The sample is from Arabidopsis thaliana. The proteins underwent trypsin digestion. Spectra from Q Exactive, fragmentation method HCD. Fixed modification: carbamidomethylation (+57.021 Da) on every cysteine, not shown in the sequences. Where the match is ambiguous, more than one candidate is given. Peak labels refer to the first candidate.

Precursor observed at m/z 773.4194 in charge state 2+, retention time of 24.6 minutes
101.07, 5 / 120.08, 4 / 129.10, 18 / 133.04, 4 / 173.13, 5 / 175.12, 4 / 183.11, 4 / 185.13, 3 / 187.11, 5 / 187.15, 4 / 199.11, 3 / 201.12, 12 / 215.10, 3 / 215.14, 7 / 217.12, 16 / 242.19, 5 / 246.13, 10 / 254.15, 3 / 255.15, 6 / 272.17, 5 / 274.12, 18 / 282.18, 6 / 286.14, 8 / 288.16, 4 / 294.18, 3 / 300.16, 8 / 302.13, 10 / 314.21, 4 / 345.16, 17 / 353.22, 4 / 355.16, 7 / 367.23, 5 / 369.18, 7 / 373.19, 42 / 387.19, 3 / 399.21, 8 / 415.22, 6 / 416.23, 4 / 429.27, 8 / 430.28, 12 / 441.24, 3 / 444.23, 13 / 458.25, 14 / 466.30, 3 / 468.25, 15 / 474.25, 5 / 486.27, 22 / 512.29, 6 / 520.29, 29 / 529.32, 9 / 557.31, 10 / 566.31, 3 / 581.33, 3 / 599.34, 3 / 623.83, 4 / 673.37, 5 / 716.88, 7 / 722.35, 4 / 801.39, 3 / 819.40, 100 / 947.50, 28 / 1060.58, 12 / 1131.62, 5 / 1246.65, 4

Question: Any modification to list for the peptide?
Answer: None.

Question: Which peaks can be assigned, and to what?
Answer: 175.12 is y1, 272.17 is y2, 520.29 is y4, 722.35 is y6, 819.40 is y7, 947.50 is y8, 474.25 is y8(2+), 1060.58 is y9, 1131.62 is y10, 566.31 is y10(2+), 1246.65 is y11, 623.83 is y11(2+), 673.37 is y12(2+), 716.88 is y13(2+), 201.12 is b2, 415.22 is b4, 599.34 is b6, 255.15 is y2-17, 801.39 is y7-18, 557.31 is y10-18(2+), 183.11 is b2-18, 282.18 is b3-18, 468.25 is b5-18, 581.33 is b6-18, 173.13 is a2, 185.13 is internal AL, 187.11 is internal SV, 215.10 is internal VD, 242.19 is internal LK, 286.14 is internal VDA, 300.16 is internal DAL, 302.13 is internal SVD, 120.08 is imm(F)

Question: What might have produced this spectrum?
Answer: ISVDALKPSDTFPR
Confidence: firm

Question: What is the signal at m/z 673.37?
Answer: The ion at m/z 673.37 is y12(2+), corresponding to the last 12 residues (VDALKPSDTFPR), charge 2+.

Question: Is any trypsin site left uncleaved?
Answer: Zero missed sites.